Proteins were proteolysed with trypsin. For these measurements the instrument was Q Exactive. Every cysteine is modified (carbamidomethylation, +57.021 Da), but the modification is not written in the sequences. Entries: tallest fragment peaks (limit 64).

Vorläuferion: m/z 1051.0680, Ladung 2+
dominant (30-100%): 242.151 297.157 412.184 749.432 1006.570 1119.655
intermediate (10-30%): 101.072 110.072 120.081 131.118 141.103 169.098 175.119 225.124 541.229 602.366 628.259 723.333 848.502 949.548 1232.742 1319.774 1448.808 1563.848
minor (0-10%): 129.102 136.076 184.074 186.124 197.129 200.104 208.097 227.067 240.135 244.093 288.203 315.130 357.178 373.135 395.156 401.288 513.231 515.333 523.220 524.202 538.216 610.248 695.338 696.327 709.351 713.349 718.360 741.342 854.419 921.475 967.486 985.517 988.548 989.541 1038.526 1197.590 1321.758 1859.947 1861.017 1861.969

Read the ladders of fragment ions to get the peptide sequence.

Since the precursor at m/z 1051.0680 has charge 2+, its neutral mass is 2100.121 Da.

We read the y series from the C-terminus, starting from water plus a proton (19.018):
y1 175.119: +156.101 = R
y2 288.203: +113.084 = L/I
y3 401.288: +113.085 = L/I
y4 515.333: +114.045 = N
y5 602.366: +87.033 = S
y6 749.432: +147.066 = F
y7 848.502: +99.070 = V
y8 949.548: +101.046 = T
y9 1006.570: +57.022 = G
y10 1119.655: +113.085 = L/I
y11 1232.742: +113.087 = L/I
y12 1319.774: +87.032 = S
y13 1448.808: +129.034 = E
y14 1563.848: +115.040 = D
Last y ion to whole peptide (MH+): 537.28 = an unassigned stretch

Sequence with mass gaps: <gap 537.28>DESLLGTVFSNLLR. Read L as L or I.

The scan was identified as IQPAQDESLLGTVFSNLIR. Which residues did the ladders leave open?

IQPAQ accounts for the 537.28 gap (calc. 537.291).
The peptide's calculated mass is 2100.122 Da.

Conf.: 99%
Assigned peaks: 175.119 -> y1 | 288.203 -> y2 | 401.288 -> y3 | 515.333 -> y4 | 602.366 -> y5 | 749.432 -> y6 | 848.502 -> y7 | 949.548 -> y8 | 1006.570 -> y9 | 1119.655 -> y10 | 1232.742 -> y11 | 1319.774 -> y12 | 1448.808 -> y13 | 1563.848 -> y14 | 242.151 -> b2 | 988.548 -> y9-H2O | 989.541 -> y9-NH3 | 985.517 -> y18-H2O++ | 225.124 -> b2-NH3 | 141.103 -> internal-PA-CO | 169.098 -> internal-PA | 200.104 -> internal-AQ | 244.093 -> internal-QD | 297.157 -> internal-QPA | 315.130 -> internal-AQD | 373.135 -> internal-QDE | 412.184 -> internal-PAQD | 541.229 -> internal-PAQDE | 628.259 -> internal-PAQDES | 101.072 -> imm(Q) | 120.081 -> imm(F)